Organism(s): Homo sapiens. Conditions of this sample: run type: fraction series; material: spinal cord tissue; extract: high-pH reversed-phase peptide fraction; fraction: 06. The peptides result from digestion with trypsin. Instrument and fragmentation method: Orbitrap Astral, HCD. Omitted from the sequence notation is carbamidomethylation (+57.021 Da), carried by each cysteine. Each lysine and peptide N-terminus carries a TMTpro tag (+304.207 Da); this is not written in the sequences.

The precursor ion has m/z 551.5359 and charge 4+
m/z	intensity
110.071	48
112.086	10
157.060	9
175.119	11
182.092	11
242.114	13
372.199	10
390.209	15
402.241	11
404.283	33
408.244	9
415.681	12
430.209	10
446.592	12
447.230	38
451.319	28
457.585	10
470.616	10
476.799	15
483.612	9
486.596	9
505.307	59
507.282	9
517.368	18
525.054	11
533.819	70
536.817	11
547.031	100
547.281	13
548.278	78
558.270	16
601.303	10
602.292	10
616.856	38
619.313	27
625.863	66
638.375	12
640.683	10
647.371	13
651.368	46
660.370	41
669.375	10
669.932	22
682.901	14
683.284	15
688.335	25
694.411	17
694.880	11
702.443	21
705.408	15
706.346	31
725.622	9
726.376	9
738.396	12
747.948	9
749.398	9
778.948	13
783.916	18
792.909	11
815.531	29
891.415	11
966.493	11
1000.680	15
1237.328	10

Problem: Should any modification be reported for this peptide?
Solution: Nope.

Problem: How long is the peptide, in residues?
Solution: 19 residues long.

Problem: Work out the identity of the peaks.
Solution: 175.119 y1 +R, 390.209 y3 +TN, 447.230 y4 +G, 548.278 y5 +T, 619.313 y6 +A, 706.346 y7 +S, 404.283 b1 +V, 517.368 b2 +L, 702.443 b4 +GQ, 815.531 b5 +L, 476.799 b6^2+ +H, 505.307 b7^2+ +G, 533.819 b8^2+ +G, 625.863 b10^2+ +PS, 669.375 b11^2+ +S, 749.398 b12^2+ +C, 792.909 b13^2+ +S, 372.199 y3-H2O, 430.209 y4-NH3, 601.303 y6-H2O, 602.292 y6-NH3, 688.335 y7-H2O, 891.415 y18-H2O^2+, 616.856 b10-H2O^2+, 660.370 b11-H2O^2+, 547.031 parent-H2O^4+, 547.281 parent-NH3^4+, 242.114 int GPS, 110.071 immonium H, 112.086 immonium R-NH3

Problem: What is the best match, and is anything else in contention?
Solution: VLGQLHGGPSSCSATGTNR 99%

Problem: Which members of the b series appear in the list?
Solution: b1, b2, b4, b5, b6, b7, b8, b10, b11, b12 and b13.

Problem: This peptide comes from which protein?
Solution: Protease 1 (P15636, Achromobacter lyticus), residues 410 to 428.

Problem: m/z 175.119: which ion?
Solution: The ion y1 gives the peak at m/z 175.119; it corresponds to the last residue (R), charge 1+.

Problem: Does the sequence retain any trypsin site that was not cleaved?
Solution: No missed sites.